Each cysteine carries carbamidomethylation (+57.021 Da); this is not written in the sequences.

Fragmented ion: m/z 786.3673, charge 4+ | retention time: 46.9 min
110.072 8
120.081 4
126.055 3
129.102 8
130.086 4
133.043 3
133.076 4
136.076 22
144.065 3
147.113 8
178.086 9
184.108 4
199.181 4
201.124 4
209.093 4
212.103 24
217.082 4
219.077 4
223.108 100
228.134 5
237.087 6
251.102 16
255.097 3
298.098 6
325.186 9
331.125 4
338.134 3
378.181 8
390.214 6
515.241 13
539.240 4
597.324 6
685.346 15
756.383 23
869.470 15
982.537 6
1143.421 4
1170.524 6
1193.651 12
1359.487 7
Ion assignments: 147.11 (y1) | 378.18 (y3) | 515.24 (y4) | 685.35 (y6) | 756.38 (y7) | 869.47 (y8) | 982.54 (y9) | 1193.65 (y11) | 597.32 (y11^2) | 251.10 (b2) | 338.13 (b3) | 129.10 (y1-18) | 130.09 (y1-17) | 201.12 (y2-17) | 223.11 (a2) | 184.11 (int NP-28) | 212.10 (int NP) | 217.08 (int SE) | 228.13 (int LN) | 298.10 (int CH) | 325.19 (int LNP) | 110.07 (H immonium) | 133.04 (C(cam) immonium) | 136.08 (Y immonium)
Peptide: SYSEN(deam)LCHVDCQDLLNPNLLAGIHCAK
Probability correct: 0.30
Close rivals: SYSENLCHVDCQDLLN(deam)PNLLAGIHCAK [0.25]; SYSENLCHVDCQ(deam)DLLNPNLLAGIHCAK [0.20]; SYSENLCHVDCQDLLNPNLLAGIHCAK at M+1 [0.15]
Protein's organism: Homo sapiens

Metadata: The sample under study is from Homo sapiens. Recorded for this sample: material: ejaculated spermatozoa. The digesting enzyme was trypsin. For these spectra the fragmentation method was HCD.